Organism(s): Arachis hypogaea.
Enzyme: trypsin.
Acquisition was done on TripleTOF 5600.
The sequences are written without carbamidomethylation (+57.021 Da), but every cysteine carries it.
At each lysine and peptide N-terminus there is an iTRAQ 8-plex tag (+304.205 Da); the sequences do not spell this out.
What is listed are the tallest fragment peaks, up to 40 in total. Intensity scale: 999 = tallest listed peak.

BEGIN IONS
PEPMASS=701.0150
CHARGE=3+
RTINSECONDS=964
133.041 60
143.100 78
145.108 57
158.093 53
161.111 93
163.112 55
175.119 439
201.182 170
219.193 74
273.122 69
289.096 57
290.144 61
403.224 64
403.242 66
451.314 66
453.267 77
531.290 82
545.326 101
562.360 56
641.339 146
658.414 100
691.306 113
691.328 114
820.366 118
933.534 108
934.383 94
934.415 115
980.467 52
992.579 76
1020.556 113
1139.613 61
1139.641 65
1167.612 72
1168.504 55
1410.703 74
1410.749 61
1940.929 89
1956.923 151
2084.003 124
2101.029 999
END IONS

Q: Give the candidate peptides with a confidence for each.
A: TRLEESFNECQLDR, probability 99%

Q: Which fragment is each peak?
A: 175.119 [y1 +R]; 290.144 [y2 +D]; 403.224 [y3 +L]; 531.290 [y4 +Q]; 691.328 [y5 +C]; 820.366 [y6 +E]; 934.415 [y7 +N]; 1168.504 [y9 +SF]; 562.360 [b2 +TR]; 933.534 [b5 +LEE]; 1020.556 [b6 +S]; 1167.612 [b7 +F]; 641.339 [b8^2+ +N]; 1410.703 [b9 +E]; 158.093 [y1-NH3]; 273.122 [y2-NH3]; 545.326 [b2-NH3]; 658.414 [b3-NH3]; 1139.641 [a7]; 2101.029 [prec]; 289.096 [int CQ]; 133.041 [imm. C(cam)]

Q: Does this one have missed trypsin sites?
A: missed=1; after R2.

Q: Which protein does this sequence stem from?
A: Conarachin (Q647H1), residues 24 to 37 (not unique: other genes encoding it, 1).

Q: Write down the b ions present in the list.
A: b2, b5, b6, b7, b8 and b9.